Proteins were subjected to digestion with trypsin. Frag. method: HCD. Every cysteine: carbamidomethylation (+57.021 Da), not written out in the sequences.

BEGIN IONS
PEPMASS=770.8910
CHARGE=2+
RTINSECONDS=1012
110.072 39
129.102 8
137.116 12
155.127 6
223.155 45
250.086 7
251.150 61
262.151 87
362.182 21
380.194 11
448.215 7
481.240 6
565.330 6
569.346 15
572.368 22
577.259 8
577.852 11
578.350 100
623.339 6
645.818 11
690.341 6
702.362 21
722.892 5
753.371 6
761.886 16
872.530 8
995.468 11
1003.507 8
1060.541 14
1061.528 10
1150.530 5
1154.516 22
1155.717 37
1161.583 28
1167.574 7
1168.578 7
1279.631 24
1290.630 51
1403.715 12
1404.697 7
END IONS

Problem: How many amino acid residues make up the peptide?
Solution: Its length is 14 residues.

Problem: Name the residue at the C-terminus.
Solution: Arginine (R)

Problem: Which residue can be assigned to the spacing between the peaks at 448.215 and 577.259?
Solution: The gap is 129.044, which matches glutamate (E), residue mass 129.043.

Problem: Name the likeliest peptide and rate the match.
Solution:
  HLETGGQKIEADSR [very high]

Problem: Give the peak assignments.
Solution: {"262.15": "y2 +SR", "448.22": "y4 +AD", "577.26": "y5 +E", "690.34": "y6 +I", "1003.51": "y9 +GQK", "1060.54": "y10 +G", "1161.58": "y11 +T", "1290.63": "y12 +E", "645.82": "y12^2", "1403.72": "y13 +L", "702.36": "y13^2", "251.15": "b2 +HL", "380.19": "b3 +E", "481.24": "b4 +T", "1279.63": "b12", "362.18": "b3-H2O", "223.16": "a2", "761.89": "precursor-H2O^2", "110.07": "imm H"}

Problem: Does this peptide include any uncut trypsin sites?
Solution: 1, located after K8.

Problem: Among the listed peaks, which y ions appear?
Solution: y2, y4, y5, y6, y9, y10, y11, y12 and y13.

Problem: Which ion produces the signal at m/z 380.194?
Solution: m/z 380.194 corresponds to b3, i.e. the first 3 residues (HLE), charge 1+.